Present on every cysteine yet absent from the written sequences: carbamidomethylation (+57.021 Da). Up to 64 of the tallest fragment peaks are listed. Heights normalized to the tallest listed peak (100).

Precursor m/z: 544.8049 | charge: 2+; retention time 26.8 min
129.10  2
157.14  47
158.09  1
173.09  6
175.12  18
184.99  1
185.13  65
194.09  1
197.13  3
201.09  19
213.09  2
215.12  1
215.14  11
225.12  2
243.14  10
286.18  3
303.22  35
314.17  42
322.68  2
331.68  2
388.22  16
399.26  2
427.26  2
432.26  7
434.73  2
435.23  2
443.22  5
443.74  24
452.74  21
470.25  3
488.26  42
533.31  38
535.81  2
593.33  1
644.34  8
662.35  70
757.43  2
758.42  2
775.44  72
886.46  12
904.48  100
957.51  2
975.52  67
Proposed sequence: IAELETEKR
Confidence: almost certain, 99%
Other candidates: nothing close
Molecular formula: C46H81N13O17; Mass error: +7.3 ppm; Matched intensity: 96%; Bonds covered: 8 of 8; Source protein: Axonemal dynein light intermediate polypeptide 1 (DNALI1, O14645); Taxon: Homo sapiens; Measured neutral mass: 1087.595 Da
Marked peaks: 157.14 [a2], 158.09 [y1-17], 173.09 [int. AE-28], 175.12 [y1], 185.13 [b2], 201.09 [int. AE], 215.14 [int. EL-28], 225.12 [int. EL-18], 243.14 [int. EL], 286.18 [a3], 303.22 [y2], 314.17 [b3], 322.68 [y5-18^2], 331.68 [y5^2], 388.22 [y6^2], 399.26 [a4], 427.26 [b4], 432.26 [y3], 443.22 [int. AELE], 443.74 [y7-18^2], 452.74 [y7^2], 488.26 [y8^2], 533.31 [y4], 644.34 [y5-18], 662.35 [y5], 757.43 [y6-18], 775.44 [y6], 904.48 [y7], 957.51 [y8-18], 975.52 [y8]

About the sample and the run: The specimen is from Homo sapiens. Proteins were proteolysed with trypsin. Frag. method: HCD.